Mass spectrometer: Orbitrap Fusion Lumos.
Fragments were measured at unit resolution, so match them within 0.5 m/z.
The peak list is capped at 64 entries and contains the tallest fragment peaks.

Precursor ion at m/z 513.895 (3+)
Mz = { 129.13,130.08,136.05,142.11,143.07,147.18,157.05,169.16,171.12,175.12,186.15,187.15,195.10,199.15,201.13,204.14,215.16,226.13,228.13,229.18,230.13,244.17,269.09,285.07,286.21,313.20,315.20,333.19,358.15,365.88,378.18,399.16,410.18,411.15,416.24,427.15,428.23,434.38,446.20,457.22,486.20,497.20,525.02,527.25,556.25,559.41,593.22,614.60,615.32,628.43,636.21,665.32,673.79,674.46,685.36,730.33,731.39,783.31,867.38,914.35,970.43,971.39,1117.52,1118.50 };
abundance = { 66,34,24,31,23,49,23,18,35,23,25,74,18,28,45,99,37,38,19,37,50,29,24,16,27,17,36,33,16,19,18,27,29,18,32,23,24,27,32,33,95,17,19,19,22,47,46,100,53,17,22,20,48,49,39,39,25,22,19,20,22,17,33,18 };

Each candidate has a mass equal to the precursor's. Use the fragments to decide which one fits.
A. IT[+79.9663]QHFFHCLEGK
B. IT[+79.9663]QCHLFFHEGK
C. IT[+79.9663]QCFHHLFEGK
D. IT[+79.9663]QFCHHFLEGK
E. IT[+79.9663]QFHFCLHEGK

Final answer: D, IT[+79.9663]QFCHHFLEGK. Matches among the b and y ions: 6 for A, 5 for B, 10 for C, 13 for D and 7 for E.

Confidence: high
Assignments:
mz,ion
129.13,y1-H2O
147.18,y1
186.15,y2-H2O
204.14,y2
244.17,y6^3
333.19,y3
365.88,y6^2
416.24,y10^3
428.23,y4-H2O
434.38,y7^2
446.20,y4
486.20,y8^2
559.41,y9^2
593.22,y5
730.33,y6
867.38,y7
970.43,y8
971.39,y8 13C
1117.52,y9
1118.50,y9 13C